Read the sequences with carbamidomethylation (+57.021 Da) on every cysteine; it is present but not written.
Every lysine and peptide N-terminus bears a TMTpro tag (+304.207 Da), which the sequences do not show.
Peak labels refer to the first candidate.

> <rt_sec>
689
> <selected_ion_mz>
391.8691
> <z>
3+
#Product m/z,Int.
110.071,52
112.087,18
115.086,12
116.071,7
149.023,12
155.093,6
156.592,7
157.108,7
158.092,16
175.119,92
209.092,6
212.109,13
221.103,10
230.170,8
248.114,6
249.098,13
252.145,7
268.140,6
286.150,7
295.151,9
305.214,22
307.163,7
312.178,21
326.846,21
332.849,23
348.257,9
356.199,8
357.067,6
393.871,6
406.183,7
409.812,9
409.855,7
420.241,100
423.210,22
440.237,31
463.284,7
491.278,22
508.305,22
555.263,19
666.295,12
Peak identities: 110.071 = immonium H | 112.087 = immonium R-NH3 | 156.592 = y2++ | 157.108 = y1-H2O | 158.092 = y1-NH3 | 175.119 = y1 | 212.109 = y3-NH3++ | 295.151 = y2-NH3 | 305.214 = whole tag | 312.178 = y2 | 420.241 = b1 | 423.210 = y3-NH3 | 440.237 = y3 | 463.284 = a2 | 491.278 = b2 | 555.263 = y4 | 666.295 = y5-NH3
Matches: {"DAQDQHR": "99%"}
Calculated monoisotopic mass: 1172.5859 Da
Precursor error: -0.4 ppm
Backbone bonds with an ion: 6 of 6
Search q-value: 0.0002
Protein: Protein transport protein Sec16A (Sec16a, E9QAT4)
Protein positions: 1065-1071
Taxon: Mus musculus
Order not fixed by the main ion series: none

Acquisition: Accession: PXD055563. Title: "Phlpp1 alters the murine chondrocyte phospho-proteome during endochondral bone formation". The sample derives from Mus musculus. Sample conditions: material: chondrocytes; extract: phosphopeptide enriched (Fe-NTA); fraction: 06. The digest was prepared with trypsin. These spectra were measured on Orbitrap Fusion Lumos.